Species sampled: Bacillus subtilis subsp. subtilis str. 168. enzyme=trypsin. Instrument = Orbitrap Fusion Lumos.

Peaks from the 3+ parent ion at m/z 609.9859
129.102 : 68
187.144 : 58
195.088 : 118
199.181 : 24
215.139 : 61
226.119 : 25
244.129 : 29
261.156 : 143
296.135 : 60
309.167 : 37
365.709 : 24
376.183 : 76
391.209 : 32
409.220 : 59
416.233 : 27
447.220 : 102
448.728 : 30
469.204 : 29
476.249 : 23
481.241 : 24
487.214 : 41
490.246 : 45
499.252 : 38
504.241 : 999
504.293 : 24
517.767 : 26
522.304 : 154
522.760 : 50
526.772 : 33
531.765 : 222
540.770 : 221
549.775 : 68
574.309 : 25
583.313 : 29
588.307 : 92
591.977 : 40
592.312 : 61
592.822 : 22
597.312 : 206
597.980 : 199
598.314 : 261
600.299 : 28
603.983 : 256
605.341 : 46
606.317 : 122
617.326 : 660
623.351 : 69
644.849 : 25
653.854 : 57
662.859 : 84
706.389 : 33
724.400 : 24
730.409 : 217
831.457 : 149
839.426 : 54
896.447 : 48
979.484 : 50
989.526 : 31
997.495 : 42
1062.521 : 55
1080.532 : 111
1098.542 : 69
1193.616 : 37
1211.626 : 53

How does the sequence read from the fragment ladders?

In neutral form, the 3+ precursor at m/z 609.9859 has a mass of 1826.936 Da.

Starting from water plus a proton (19.018), the y series reads from the C-terminus:
y2 261.156: +242.138 = maybe E + L/I, or K + N; order not shown
y3 376.183: +115.027 = D
y4 447.220: +71.037 = A
y5 504.241: +57.021 = G
y6 617.326: +113.085 = L/I
y7 730.409: +113.083 = L/I
y8 831.457: +101.048 = T
y10 989.526: +158.069 = maybe A + S, or G + T; order not shown
Gap from the last y ion to MH+: 838.42 = an unread stretch

b ladder from the N-terminus, baseline proton = 1.007:
b2 195.088: +194.081 = maybe G + H; order not shown
b3 296.135: +101.047 = T
b4 409.220: +113.085 = L/I
b5 522.304: +113.084 = L/I
b6 623.351: +101.047 = T
b7 724.400: +101.049 = T
b8 839.426: +115.026 = D
b9 896.447: +57.021 = G
b10 997.495: +101.048 = T
b11 1098.542: +101.047 = T
b12 1211.626: +113.084 = L/I

Sequence with mass gaps: [194.081 Da]TLLTTDGTTLLGAD[242.138 Da]. Read L as L or I.

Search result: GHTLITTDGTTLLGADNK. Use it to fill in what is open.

GH accounts for the 194.081 gap (calc. 194.080).
NK accounts for the 242.138 gap (calc. 242.138).
Peptide mass: 1826.937 Da (calculated).

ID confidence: high, 99%
Marked peaks: 129.102 [y1-H2O+], 187.144 [int(TL-CO)], 195.088 [b2+], 215.139 [int(TL)], 244.129 [y2-NH3+], 261.156 [y2+], 296.135 [b3+], 309.167 [y6++], 365.709 [y7++], 376.183 [y3+], 391.209 [b4-H2O+], 409.220 [b4+], 416.233 [y8++], 447.220 [y4+], 448.728 [b9++], 487.214 [y5-NH3+], 490.246 [b10-H2O++], 499.252 [b10++], 504.241 [y5+], 504.293 [b5-H2O+], 522.304 [b5+], 540.770 [b11-H2O++], 549.775 [b11++], 597.312 [b12-H2O++], 600.299 [y6-NH3+], 603.983 [precursor-H2O+++], 605.341 [b6-H2O+], 606.317 [b12++], 617.326 [y6+], 623.351 [b6+], 653.854 [b13-H2O++], 662.859 [b13++], 706.389 [b7-H2O+], 724.400 [b7+], 730.409 [y7+], 831.457 [y8+], 839.426 [b8+], 896.447 [b9+], 979.484 [b10-H2O+], 989.526 [y10+], 997.495 [b10+], 1080.532 [b11-H2O+], 1098.542 [b11+], 1193.616 [b12-H2O+], 1211.626 [b12+]